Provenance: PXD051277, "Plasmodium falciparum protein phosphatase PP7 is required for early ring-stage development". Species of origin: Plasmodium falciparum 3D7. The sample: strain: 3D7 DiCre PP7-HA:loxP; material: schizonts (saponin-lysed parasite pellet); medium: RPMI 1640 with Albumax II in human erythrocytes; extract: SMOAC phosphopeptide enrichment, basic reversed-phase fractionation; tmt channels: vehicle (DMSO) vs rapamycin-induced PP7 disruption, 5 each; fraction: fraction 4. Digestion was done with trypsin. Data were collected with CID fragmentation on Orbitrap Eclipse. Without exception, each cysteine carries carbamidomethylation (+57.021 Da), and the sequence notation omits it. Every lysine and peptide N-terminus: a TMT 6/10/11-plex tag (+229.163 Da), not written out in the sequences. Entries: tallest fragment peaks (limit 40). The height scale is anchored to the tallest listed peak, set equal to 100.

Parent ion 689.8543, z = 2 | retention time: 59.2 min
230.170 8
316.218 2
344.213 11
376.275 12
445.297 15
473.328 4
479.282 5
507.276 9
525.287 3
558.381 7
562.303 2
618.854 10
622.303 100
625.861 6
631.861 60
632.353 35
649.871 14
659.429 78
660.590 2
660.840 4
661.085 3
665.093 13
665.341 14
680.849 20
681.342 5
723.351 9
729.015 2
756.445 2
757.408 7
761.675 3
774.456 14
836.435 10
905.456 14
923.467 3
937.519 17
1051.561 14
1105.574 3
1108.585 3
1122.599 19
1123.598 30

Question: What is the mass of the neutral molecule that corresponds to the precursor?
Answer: Computed: 1377.694 Da. Method: (m/z − 1.00728) × 2.

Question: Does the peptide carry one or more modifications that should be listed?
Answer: Yes, it carries phosphorylation on S6.

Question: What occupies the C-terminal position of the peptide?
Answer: Lysine (K)

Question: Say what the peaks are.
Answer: 376.28 -> y(1) +K; 757.41 -> y(4) +TLS[+79.9663]; 344.21 -> b(1) +N; 507.28 -> b(2) +Y; 622.30 -> b(3) +D; 723.35 -> b(4) +T; 836.44 -> b(5) +L; 445.30 -> y(2)-H3PO4; 558.38 -> y(3)-H3PO4; 659.43 -> y(4)-H3PO4; 774.46 -> y(5)-H3PO4; 937.52 -> y(6)-H3PO4; 905.46 -> b(6)-H3PO4; 316.22 -> a(1); 479.28 -> a(2); 680.85 -> prec-H2O²⁺; 681.34 -> prec-NH3²⁺; 230.17 -> whole tag

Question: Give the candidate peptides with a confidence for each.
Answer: NYDTLS[+79.9663]K
ID confidence: 99%

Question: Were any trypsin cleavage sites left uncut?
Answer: It has none.